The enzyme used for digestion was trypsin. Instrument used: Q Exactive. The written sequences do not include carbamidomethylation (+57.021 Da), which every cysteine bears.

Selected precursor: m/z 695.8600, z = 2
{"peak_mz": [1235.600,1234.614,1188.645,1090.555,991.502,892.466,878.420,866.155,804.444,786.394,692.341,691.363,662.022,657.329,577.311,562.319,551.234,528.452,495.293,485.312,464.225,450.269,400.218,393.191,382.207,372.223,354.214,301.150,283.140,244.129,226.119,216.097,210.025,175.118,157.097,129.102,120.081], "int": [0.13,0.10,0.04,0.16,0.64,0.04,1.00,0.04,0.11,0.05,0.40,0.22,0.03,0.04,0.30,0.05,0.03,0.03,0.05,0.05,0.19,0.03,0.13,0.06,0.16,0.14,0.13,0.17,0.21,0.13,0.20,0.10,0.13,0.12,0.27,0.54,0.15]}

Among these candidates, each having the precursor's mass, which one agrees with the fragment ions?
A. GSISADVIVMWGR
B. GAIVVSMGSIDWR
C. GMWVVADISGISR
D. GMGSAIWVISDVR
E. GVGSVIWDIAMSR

E
Matches among the b and y ions: 1 for A, 1 for B, 1 for C, 1 for D and 11 for E.

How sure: firm
Assignments:
y7: 878.420
y8: 991.502
a2: 129.102
y6: 692.341
y5: 577.311
b2: 157.097
b4-H2O: 283.140
internal VGS-H2O: 226.119
y4: 464.225
b4: 301.150
b5-H2O: 382.207
a5: 372.223
b5: 400.218
internal VGS: 244.129
y1: 175.118
y11: 1234.614
y3: 393.191
b6-H2O: 495.293